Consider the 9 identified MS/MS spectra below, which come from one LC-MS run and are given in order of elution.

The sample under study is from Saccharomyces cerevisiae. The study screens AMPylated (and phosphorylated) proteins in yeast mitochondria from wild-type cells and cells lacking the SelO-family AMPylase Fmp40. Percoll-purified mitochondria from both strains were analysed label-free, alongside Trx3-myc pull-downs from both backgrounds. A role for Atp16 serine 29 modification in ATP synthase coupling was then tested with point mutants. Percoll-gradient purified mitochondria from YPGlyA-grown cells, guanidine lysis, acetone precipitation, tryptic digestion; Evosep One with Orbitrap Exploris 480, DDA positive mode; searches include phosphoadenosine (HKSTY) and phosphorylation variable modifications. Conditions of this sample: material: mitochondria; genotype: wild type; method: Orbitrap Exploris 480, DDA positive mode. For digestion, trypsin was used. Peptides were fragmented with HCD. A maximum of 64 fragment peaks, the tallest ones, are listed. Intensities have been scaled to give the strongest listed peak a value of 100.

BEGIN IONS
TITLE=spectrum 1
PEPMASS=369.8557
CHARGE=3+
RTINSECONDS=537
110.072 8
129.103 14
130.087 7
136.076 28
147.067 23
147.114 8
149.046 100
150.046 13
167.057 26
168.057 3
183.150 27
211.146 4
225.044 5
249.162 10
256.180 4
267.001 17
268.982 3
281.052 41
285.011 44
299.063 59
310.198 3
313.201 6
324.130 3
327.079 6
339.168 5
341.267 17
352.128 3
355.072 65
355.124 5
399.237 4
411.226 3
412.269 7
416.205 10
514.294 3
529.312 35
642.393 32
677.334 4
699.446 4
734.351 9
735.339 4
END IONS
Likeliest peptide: IYPGHEYTK, very likely
Fragment ions: Imm-H 110.072, y1-H2O 129.103, y1-NH3 130.087, Imm-Y 136.076, y1 147.114, a2 249.162, y5^2 339.168, y3 411.226, y7^2 416.205, y5 677.334, y6 734.351

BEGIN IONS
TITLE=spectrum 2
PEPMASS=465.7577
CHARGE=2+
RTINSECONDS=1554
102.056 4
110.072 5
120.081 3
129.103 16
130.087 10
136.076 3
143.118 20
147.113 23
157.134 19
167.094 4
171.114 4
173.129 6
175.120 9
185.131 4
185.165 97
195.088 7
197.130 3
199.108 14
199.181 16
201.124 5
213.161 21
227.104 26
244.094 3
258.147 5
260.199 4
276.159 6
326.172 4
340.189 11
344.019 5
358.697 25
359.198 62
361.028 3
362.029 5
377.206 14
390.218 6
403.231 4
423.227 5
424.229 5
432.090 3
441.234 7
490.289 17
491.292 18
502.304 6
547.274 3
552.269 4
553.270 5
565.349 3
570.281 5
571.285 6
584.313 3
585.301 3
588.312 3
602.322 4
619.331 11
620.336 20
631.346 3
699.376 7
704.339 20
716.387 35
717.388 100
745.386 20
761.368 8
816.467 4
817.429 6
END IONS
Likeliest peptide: IIANEGWK, very likely
Fragment ions: Imm-E 102.056, y1-H2O 129.103, y1-NH3 130.087, y1 147.113, a2 199.181, y3 390.218, y6 704.339, y7 817.429

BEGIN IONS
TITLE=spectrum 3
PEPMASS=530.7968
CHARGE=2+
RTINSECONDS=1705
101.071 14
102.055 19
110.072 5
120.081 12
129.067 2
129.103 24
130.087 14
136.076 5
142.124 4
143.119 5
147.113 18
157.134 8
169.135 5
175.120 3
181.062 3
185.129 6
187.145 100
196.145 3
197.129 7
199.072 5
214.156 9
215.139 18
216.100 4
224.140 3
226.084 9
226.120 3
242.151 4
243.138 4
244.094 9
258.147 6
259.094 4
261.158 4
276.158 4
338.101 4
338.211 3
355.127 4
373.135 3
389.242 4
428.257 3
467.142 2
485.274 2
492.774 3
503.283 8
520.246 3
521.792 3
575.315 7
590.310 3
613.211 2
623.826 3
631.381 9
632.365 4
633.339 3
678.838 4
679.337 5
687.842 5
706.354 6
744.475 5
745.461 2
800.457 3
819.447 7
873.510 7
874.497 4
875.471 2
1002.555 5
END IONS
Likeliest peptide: QLLMASGVNK, near certain
Fragment ions: a1 101.071, y1-H2O 129.103, y1-NH3 130.087, y1 147.113, a2 214.156, b2-H2O 224.140, b2 242.151, y2 261.158, b3-NH3 338.211, precursor-H2O^2 521.792, y6 575.315, y7 706.354, y8 819.447
Further peaks fit a co-eluting peptide: TLENEEEIKNLEK (3+), giving b2 215.139, y2 276.158, y3 389.242, y4 503.283, y5 631.381, y7 873.510, y8 1002.555

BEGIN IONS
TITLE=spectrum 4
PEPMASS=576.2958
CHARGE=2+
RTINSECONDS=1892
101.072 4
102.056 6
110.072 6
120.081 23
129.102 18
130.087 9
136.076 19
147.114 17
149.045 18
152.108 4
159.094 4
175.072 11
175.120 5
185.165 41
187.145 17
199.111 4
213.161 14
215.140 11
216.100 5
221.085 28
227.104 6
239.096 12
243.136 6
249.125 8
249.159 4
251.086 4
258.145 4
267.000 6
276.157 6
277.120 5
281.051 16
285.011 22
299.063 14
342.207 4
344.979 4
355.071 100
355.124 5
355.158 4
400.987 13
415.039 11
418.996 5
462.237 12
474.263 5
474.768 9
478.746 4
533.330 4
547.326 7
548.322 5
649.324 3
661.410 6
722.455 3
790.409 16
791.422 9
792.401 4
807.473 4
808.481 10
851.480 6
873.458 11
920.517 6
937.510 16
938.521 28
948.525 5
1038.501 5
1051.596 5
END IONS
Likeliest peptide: LTM[Oxidation]SQIWEK, very likely
Fragment ions: Imm-Q 101.072, Imm-E 102.056, y1-H2O 129.102, y1-NH3 130.087, y1 147.114, Imm-W 159.094, a2 187.145, b2 215.140, y2-H2O 258.145, y2 276.157, y3 462.237, y6 790.409, y7-CH4SO 873.458, y8 1038.501

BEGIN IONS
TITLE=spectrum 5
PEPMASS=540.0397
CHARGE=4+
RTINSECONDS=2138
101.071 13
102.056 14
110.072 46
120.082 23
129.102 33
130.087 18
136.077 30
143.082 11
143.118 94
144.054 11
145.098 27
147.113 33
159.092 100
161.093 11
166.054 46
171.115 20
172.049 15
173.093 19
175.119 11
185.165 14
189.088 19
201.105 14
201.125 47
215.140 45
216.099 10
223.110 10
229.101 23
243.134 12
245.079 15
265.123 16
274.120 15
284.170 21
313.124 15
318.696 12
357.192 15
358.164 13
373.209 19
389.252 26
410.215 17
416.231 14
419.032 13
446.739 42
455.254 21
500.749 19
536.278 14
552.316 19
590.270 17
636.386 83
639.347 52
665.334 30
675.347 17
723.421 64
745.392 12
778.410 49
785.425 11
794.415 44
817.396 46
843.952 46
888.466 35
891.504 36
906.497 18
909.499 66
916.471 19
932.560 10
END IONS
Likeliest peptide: LEDIVVERIPDSELQHHK, very likely
Fragment ions: Imm-Q 101.071, Imm-E 102.056, Imm-H 110.072, y1-H2O 129.102, y1-NH3 130.087, y1 147.113, a2 215.140, b2 243.134, y2 284.170, b3 358.164, b12-NH3^2 675.347, y13^2 794.415, y14^2 843.952

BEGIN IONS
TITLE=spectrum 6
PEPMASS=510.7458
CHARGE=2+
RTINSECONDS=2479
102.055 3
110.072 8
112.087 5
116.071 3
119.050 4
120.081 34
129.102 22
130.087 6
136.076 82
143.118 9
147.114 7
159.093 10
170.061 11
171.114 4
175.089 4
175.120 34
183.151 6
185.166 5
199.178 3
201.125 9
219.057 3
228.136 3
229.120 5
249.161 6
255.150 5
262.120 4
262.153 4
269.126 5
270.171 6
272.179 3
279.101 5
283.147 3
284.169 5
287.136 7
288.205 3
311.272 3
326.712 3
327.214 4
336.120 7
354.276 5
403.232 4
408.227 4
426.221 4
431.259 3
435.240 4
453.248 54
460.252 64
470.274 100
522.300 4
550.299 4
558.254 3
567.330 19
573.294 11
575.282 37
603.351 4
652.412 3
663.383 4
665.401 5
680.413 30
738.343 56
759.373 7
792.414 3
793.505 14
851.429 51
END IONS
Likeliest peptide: FNWFNHR, very likely
Fragment ions: Imm-H 110.072, Imm-R-NH3 112.087, Imm-F 120.081, Imm-W 159.093, y1 175.120, b2 262.120, y3 426.221, y4 573.294, y5 759.373

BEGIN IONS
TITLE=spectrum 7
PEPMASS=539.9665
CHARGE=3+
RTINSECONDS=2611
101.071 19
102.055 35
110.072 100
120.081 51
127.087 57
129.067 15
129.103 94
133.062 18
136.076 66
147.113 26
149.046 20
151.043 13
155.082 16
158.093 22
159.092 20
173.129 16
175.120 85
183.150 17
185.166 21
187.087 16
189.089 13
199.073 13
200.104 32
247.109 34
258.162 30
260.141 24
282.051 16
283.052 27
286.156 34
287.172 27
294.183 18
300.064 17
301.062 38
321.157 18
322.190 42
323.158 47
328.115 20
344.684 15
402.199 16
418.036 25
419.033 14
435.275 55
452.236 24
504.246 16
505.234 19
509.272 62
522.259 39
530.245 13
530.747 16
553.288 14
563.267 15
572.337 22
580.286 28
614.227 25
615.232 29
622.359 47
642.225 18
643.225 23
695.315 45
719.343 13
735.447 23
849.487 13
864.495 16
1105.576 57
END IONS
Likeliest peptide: VWVKPLSIDQYNR, very likely
Fragment ions: Imm-Q 101.071, Imm-Y 136.076, y1-NH3 158.093, Imm-W 159.092, y1 175.120, a2 258.162, b2 286.156, y9^2 553.288, y4 580.286, y5 695.315, y9 1105.576

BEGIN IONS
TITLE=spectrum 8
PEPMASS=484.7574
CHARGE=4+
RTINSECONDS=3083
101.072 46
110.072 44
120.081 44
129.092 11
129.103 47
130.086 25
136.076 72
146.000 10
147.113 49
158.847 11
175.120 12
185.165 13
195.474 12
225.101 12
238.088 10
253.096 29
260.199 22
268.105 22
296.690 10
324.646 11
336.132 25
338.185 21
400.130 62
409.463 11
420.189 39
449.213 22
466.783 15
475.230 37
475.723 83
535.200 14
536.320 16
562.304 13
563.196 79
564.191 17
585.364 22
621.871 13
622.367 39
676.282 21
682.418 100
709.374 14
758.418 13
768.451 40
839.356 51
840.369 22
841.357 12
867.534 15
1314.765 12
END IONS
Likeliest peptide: DHM[Oxidation]YLQLSHLPPEVLK, near certain
Fragment ions: Imm-Q 101.072, Imm-H 110.072, y1-H2O 129.103, y1-NH3 130.086, Imm-Y 136.076, y1 147.113, a2 225.101, b2 253.096, y2 260.199, b3-CH4SO 336.132, internal-LSH 338.185, b3 400.130, y8^2 466.783, a4 535.200, b4 563.196, y5 585.364, y11-H2O^2 621.871, y11-NH3^2 622.367, b5 676.282, y6 682.418

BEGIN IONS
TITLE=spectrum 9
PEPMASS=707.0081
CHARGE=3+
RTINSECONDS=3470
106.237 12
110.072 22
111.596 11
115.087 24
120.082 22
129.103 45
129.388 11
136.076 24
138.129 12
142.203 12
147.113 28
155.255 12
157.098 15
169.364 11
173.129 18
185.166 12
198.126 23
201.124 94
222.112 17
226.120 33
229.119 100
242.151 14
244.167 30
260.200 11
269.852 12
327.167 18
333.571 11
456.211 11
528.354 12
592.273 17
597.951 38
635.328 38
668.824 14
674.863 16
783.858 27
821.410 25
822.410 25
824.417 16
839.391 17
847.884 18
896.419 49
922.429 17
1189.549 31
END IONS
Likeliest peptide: DLVPQTEFSGSHWFQNAR, very likely
Fragment ions: Imm-H 110.072, Imm-F 120.082, internal-PQ-CO 198.126, a2 201.124, internal-PQ 226.120, b2 229.119, internal-PQT 327.167, internal-PQTE 456.211, y15^3 597.951, y5 635.328, y11^2 668.824, y13^2 783.858, y6 821.410, y6 M+1 822.410, y14-NH3^2 839.391, y14^2 847.884, y15^2 896.419, y10 1189.549